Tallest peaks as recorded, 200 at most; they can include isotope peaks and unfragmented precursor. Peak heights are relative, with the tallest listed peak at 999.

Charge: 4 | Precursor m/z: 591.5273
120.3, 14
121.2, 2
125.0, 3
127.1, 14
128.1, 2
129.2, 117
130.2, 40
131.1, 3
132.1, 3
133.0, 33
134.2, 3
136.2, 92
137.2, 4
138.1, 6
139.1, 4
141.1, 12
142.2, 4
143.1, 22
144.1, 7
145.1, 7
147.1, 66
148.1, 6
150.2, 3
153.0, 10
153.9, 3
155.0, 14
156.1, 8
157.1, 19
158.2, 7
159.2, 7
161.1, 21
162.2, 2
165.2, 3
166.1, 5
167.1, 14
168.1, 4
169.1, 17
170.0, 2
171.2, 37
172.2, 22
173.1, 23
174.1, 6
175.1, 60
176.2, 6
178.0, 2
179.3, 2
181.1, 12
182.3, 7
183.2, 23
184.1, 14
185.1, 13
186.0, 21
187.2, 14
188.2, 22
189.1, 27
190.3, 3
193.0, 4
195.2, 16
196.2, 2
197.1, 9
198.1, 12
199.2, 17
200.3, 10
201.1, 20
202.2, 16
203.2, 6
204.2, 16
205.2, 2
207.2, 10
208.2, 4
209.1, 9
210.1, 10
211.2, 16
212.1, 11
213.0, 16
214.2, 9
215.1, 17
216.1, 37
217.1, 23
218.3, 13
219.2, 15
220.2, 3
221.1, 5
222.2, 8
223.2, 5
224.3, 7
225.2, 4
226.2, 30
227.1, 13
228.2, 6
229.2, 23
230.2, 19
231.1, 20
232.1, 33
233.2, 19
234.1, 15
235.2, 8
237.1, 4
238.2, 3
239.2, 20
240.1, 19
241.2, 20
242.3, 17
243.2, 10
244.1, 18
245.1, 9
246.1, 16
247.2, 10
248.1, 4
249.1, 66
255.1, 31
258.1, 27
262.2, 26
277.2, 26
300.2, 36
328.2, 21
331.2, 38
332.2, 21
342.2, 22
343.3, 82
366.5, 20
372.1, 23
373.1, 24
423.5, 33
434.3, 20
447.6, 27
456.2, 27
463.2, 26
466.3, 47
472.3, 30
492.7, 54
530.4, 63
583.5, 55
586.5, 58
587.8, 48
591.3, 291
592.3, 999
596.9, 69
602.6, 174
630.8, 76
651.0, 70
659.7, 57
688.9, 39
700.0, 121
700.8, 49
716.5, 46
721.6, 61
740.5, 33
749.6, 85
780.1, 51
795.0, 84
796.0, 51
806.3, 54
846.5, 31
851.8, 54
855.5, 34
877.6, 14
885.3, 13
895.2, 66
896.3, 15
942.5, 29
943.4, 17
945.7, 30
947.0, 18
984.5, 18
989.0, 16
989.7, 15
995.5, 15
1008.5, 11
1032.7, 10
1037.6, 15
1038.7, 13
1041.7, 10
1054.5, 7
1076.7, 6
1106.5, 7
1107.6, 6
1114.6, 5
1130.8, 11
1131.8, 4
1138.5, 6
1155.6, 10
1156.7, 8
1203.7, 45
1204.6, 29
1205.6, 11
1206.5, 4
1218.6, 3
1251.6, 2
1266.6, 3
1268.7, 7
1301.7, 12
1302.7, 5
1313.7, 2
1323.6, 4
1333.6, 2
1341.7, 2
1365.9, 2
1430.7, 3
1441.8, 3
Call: AGGNSSTSIFTHPSSSGGHQGPHR, probability 99%
Mods: none | Calculated mass: 2362.0799 Da | Mass error: +0.1 ppm | Explained intensity: 22% | Cleavages seen: 14 of 23 | Species: Homo sapiens | Stretches of unproven order: A1-G2, T11-H12, S16-Q20, G21-H23
Labelled peaks:
ion	m/z
y1	175.1
y4	466.3
y11	1106.5
y12	1203.7
y12^2	602.6
y14^2	721.6
y15^2	795.0
y15^3	530.4
y16^2	851.8
y17^2	895.2
y17^3	596.9
y18^2	945.7
y18^3	630.8
y19^2	989.0
y19^3	659.7
y20^3	688.9
b2	129.2
b3	186.0
b4	300.2
b15^2	716.5
b6-H2O	456.2
y11 iso1	1107.6
y12 iso1	1204.6

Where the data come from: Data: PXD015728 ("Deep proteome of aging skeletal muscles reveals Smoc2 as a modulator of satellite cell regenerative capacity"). Origin (species): Homo sapiens. Proteolysis was carried out with trypsin. These spectra were measured on Orbitrap Fusion Lumos. Fragment masses are of low resolution, good to about 0.5 m/z.